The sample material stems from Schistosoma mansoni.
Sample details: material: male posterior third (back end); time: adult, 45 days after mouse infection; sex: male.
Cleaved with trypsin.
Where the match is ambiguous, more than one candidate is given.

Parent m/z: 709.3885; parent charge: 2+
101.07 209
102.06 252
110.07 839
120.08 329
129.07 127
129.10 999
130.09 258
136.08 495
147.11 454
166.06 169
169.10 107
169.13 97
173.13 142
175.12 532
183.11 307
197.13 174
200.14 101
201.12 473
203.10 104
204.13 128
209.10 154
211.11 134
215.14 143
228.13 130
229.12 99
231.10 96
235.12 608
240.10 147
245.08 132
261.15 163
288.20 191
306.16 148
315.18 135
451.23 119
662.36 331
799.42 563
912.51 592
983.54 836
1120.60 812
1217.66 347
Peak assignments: 175.12: y1 +R; 662.36: y5; 799.42: y6 +H; 912.51: y7 +L; 983.54: y8 +A; 1120.60: y9 +H; 1217.66: y10 +P; 201.12: b2 +LS; 183.11: b2-H2O; 173.13: a2; 197.13: int(IT-H2O); 209.10: int(HA); 215.14: int(IT); 235.12: int(PH); 306.16: int(PHA); 110.07: immonium H
Peptide candidates:
1) LSPHALHSWITR - high
Precursor mass error: -0.1 ppm; Matched intensity: 57%; Backbone bonds with an ion: 7 of 11; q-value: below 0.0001; Protein match: Proteasome subunit beta (G4LYE6); Residues: 105-116; Order not fixed by the main ion series: L1-S2, S8-T11